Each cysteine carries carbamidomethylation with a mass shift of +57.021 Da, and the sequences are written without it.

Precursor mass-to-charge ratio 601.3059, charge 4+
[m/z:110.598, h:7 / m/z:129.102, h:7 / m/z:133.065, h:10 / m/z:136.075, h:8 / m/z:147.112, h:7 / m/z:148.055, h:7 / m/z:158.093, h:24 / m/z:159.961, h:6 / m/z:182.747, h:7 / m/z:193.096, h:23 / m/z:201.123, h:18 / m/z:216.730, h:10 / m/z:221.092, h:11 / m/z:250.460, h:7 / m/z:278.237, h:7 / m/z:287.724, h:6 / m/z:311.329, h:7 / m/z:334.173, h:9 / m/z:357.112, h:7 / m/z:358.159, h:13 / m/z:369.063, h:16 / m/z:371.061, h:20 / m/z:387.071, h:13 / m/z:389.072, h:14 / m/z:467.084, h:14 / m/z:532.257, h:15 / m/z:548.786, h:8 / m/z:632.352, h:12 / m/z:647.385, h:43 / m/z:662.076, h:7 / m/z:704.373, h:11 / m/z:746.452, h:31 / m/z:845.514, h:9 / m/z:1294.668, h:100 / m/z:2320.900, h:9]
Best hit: GYLTDLNSMIPTHGGDINDIKK
Est. probability: 90%
Formula: C104H168N28O35S
Monoisotopic mass: 2401.1948 Da
Share of listed intensity explained: 35%
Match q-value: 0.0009
Source protein: Pre-mRNA-processing factor 6 (PRPF6, O94906)
Position in protein: 272-293
Neutral mass: 2401.194 Da
Order not fixed by the main ion series: G1-Y2, T4-M9, P11-T12, H13-K21
Ions assigned: 1294.67 y12 | 193.10 a2 | 704.37 y13 2+ | 221.09 b2 | 334.17 b3 | 548.79 y10 2+ | 136.08 immonium Y | 129.10 y1-H2O | 147.11 y1

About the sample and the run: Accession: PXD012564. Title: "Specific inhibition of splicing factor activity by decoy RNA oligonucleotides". Species: Homo sapiens. Experimental condition: strain: HEK293; material: nuclear extract; extract: biotinylated RNA oligonucleotide pull-down. Digested with trypsin. Recorded on Q Exactive. Charge deconvolution was applied to those fragments whose charge was readable.